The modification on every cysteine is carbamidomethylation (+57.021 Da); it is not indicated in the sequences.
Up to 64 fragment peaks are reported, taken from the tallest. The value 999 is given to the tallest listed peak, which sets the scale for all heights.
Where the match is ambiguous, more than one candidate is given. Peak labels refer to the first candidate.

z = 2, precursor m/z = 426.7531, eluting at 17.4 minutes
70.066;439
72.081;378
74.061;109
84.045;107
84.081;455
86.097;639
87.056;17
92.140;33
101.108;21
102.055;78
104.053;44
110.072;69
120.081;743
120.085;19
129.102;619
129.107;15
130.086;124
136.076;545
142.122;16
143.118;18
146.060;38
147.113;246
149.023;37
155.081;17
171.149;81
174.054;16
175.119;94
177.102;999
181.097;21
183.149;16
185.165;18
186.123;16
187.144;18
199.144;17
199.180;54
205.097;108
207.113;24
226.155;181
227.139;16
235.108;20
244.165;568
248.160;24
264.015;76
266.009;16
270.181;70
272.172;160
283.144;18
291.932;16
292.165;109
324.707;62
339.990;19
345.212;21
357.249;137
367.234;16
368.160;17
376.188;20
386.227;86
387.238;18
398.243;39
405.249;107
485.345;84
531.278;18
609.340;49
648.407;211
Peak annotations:
147.113 y1 +K
244.165 y2 +P
357.249 y3 +L
485.345 y4 +K
648.407 y5 +Y
324.707 y5 2+
398.243 y6 2+ +F
205.097 b2 +GF
368.160 b3 +Y
609.340 b5 +KL
129.102 y1-H2O
130.086 y1-NH3
226.155 y2-H2O
227.139 y2-NH3
177.102 a2
292.165 int. YK
405.249 int. YKL
70.066 imm(P)
84.081 imm(K-NH3)
86.097 imm(L/I)
101.108 imm(K)
120.081 imm(F)
136.076 imm(Y)
Top candidate: GFYKLPK
ID confidence: very strong, 99%
Chemical formula: C43H65N9O9 | Monoisotopic mass: 851.4905 Da | Share of listed intensity explained: 77% | Backbone bonds with an ion: 6 of 6 | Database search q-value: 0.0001 | Measured neutral mass: 851.492 Da

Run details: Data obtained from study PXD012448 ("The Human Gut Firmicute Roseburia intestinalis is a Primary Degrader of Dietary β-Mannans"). Species sampled: Roseburia intestinalis L1-82. The digest was prepared with trypsin. How were the spectra acquired? On Q Exactive, using HCD.